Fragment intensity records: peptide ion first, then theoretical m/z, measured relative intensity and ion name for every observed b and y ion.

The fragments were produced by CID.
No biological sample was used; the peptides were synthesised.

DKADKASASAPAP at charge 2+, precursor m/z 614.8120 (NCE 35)
(187.108, 31) y2
(244.129, 3) b2
(315.166, 3) b3
(355.198, 21) y4
(358.682, 3) b7++
(430.193, 12) b4
(442.230, 17) y5
(473.235, 1) b10++
(513.267, 12) y6
(521.762, 19) b11++
(557.299, 24) y12++
(558.288, 14) b5
(629.325, 2) b6
(671.336, 7) y8
(716.357, 10) b7
(787.394, 17) b8
(799.431, 11) y9
(874.427, 55) b9
(914.458, 9) y10
(985.495, 25) y11
(1042.516, 100) b11

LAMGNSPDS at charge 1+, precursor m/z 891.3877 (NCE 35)
(316.169, 1) b3
(318.130, 12) y3
(405.162, 8) y4
(487.233, 9) b5
(519.205, 3) y5
(574.265, 43) b6
(576.226, 17) y6
(671.318, 6) b7
(707.266, 100) y7
(778.304, 5) y8
(786.345, 71) b8

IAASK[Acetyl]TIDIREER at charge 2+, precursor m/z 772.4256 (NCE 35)
(256.166, 1) b3
(304.162, 16) y2
(343.198, 1) b4
(433.204, 4) y3
(465.754, 1) y7++
(513.303, 4) b5
(516.278, 1) y8++
(556.327, 1) b10++
(589.305, 3) y4
(601.330, 3) y9++
(614.351, 2) b6
(644.846, 5) y10++
(680.365, 9) y11++
(685.370, 9) b12++
(702.389, 100) y5
(715.884, 5) y12++
(727.435, 3) b7
(817.416, 6) y6
(842.462, 24) b8
(930.500, 3) y7
(955.546, 1) b9
(1031.548, 4) y8
(1111.647, 5) b10
(1201.654, 1) y9
(1240.690, 37) b11
(1369.732, 16) b12

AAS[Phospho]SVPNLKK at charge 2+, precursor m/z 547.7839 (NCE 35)
(275.208, 4) y2
(300.197, 2) y5++
(310.080, 5) b3
(388.292, 2) y3
(393.248, 4) y7++
(397.112, 2) b4
(476.747, 16) y8++
(496.180, 4) b5
(502.335, 5) y4
(512.265, 3) y9++
(593.233, 2) b6
(599.388, 100) y5
(698.456, 9) y6
(707.276, 1) b7
(785.488, 24) y7
(820.360, 2) b8
(948.455, 3) b9
(952.486, 2) y8

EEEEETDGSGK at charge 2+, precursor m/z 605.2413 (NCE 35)
(204.134, 9) y2
(259.092, 28) b2
(291.166, 10) y3
(347.156, 2) y7++
(348.188, 32) y4
(388.135, 14) b3
(411.677, 2) y8++
(463.215, 48) y5
(476.199, 15) y9++
(517.178, 5) b4
(540.720, 6) y10++
(564.262, 100) y6
(646.220, 4) b5
(693.305, 73) y7
(822.348, 43) y8
(862.295, 3) b7
(951.390, 16) y9
(1006.348, 1) b9

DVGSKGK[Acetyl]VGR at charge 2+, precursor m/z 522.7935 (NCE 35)
(175.119, 3) y1
(215.103, 7) b2
(232.140, 5) y2
(244.129, 1) b5++
(272.124, 5) b3
(272.640, 2) b6++
(331.209, 9) y3
(343.719, 9) y6++
(359.156, 6) b4
(387.235, 12) y7++
(407.227, 8) b8++
(415.746, 76) y8++
(465.280, 100) y9++
(487.251, 4) b5
(501.314, 10) y4
(544.273, 2) b6
(558.336, 59) y5
(686.431, 15) y6
(714.378, 3) b7
(773.463, 5) y7
(813.446, 5) b8
(830.484, 20) y8
(870.468, 2) b9